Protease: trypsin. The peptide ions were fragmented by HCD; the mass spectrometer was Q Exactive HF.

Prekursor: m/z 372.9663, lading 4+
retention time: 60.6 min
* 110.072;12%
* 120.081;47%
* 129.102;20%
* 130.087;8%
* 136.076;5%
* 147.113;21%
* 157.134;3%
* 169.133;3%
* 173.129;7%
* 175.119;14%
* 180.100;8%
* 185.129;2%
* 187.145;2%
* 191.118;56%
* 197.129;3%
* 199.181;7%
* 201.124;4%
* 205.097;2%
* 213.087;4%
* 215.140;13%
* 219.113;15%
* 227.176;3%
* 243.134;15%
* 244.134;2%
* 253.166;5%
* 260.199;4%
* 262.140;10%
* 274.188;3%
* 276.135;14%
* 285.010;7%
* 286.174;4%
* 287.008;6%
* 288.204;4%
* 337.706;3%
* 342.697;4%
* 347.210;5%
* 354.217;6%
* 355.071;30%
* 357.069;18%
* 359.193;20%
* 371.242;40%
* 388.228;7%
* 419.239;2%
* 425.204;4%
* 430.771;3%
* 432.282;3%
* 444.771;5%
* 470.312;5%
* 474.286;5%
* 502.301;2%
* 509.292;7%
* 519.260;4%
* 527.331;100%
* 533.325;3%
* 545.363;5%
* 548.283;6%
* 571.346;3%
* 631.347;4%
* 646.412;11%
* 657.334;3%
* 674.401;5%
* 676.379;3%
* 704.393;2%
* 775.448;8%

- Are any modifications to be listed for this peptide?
  No modifications to list.

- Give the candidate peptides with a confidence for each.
  LEVKPHALELPDK (very high)

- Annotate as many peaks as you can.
  m/z 147.113: y1
m/z 129.102: y1-H2O
m/z 359.193: y3
m/z 243.134: b2
m/z 215.140: a2
m/z 110.072: imm. H
m/z 262.140: y2
m/z 180.100: y3^2
m/z 130.087: y1-NH3
m/z 775.448: b7
m/z 509.292: b9^2
m/z 388.228: b7^2
m/z 548.283: PHALE internal
m/z 444.771: b8^2
m/z 419.239: PHAL internal

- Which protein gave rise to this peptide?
  Ribosomal protein uL30-like (RPL7L1, Q6DKI1), residues 81 to 93.

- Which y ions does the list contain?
  y1, y2 and y3.

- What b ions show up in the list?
  b2, b7, b8 and b9.